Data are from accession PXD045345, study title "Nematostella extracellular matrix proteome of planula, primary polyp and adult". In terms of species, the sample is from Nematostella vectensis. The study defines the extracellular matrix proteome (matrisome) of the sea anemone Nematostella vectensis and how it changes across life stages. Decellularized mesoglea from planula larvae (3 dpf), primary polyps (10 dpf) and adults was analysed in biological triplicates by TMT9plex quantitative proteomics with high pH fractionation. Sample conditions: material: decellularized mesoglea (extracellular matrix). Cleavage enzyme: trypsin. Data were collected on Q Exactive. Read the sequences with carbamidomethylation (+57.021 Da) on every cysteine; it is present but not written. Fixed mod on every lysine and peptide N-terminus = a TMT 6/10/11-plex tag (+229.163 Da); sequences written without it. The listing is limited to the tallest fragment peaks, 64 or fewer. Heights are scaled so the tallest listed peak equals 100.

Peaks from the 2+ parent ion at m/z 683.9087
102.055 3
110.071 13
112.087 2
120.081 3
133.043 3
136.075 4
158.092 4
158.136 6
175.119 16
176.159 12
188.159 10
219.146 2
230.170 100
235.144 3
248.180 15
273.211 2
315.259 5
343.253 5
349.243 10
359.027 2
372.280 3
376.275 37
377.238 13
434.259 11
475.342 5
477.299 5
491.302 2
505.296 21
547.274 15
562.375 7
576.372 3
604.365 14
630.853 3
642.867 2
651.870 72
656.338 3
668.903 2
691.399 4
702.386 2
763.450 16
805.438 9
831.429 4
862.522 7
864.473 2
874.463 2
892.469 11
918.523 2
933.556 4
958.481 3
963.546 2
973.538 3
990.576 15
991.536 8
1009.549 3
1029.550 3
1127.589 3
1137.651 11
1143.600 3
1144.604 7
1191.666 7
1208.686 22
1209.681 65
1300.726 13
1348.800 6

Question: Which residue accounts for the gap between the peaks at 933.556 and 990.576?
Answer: Here the gap is 57.020, a match for glycine (G) with its residue mass of 57.021.

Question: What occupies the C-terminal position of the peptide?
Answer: K, that is, lysine.

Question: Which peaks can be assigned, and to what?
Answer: 376.275 = y1 +K, 475.342 = y2 +V, 562.375 = y3 +S, 763.450 = y5 +SN, 862.522 = y6 +V, 933.556 = y7 +A, 990.576 = y8 +G, 377.238 = b1 +F, 434.259 = b2 +G, 505.296 = b3 +A, 604.365 = b4 +V, 691.399 = b5 +S, 805.438 = b6 +N, 892.469 = b7 +S, 991.536 = b8 +V, 874.463 = b7-H2O, 349.243 = a1, 477.299 = a3, 576.372 = a4, 864.473 = a7, 963.546 = a8, 120.081 = imm. F, 230.170 = cleaved tag

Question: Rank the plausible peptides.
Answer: FGAVSNSVK
P(correct): 99%
Alternatives: none

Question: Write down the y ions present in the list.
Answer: y1, y2, y3, y5, y6, y7 and y8.

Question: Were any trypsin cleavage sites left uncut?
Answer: Count: 0.